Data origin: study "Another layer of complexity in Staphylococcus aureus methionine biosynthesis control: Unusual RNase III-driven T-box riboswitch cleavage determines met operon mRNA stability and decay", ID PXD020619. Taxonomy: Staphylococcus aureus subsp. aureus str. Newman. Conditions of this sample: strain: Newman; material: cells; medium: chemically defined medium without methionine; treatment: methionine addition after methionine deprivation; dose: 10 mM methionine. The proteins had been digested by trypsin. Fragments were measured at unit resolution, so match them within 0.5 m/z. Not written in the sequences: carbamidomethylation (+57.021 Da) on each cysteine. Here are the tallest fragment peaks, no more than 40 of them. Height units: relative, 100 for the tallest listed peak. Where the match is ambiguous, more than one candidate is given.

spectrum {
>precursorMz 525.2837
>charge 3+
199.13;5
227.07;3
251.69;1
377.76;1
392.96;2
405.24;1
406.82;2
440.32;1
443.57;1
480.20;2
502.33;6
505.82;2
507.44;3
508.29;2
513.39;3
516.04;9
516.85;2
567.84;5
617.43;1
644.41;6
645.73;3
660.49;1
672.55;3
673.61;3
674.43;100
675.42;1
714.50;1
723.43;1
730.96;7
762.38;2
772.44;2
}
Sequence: IIGGVTEACIEAGKR - 0.99
Mods: only the fixed ones | Precursor error: -0.1 ppm | Share of listed intensity explained: 69% | Backbone bonds with an ion: 4 of 14 | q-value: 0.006 | From protein: Capsular polysaccharide biosynthesis protein CapO (capO, A0A0H3K6C8) | Protein's organism: Staphylococcus aureus | Observed mass: 1572.829 Da
Interpreted peaks:
y10(2+): 567.84
y12(2+): 645.73
y13(2+): 674.43
y14(2+): 730.96
b2: 227.07
a2: 199.13
a6: 513.39